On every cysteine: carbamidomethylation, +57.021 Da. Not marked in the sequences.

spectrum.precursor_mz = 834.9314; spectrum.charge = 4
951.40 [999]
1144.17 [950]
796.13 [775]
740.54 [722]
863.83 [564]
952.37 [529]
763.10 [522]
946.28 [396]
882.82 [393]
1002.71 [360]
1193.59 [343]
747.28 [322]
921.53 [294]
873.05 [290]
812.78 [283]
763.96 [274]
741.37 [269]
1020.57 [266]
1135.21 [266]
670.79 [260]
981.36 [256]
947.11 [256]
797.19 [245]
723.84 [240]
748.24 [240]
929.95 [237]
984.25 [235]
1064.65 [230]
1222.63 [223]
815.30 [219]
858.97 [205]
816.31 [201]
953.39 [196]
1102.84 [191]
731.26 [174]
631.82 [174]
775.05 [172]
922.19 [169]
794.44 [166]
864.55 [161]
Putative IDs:
1. QFEMEELILELAAQVLEDKGVGFGLVDSEK: highly likely, 90%
Theoretical neutral mass: 3335.6847 Da
Precursor error: +3.5 ppm
Share of listed intensity explained: 48%
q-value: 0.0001
Stretches of unproven order: Q1-I8, E10-L11, A13-V15, E17-G20, G22-F23, G24-K30
Marked peaks: 740.54 y14++; 747.28 y7; 863.83 b15-H2O++; 873.05 b15++; 929.95 b16++; 946.28 y18++; 951.40 y9; 952.37 y9 13C; 981.36 y19++; 1020.57 b8; 1102.84 y21++; 1135.21 b20-H2O++; 1144.17 b20++; 1193.59 b21++

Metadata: Digestion enzyme: trypsin. Note that fragmentation was by CID. MS2 resolution: low (0.5 m/z tolerance).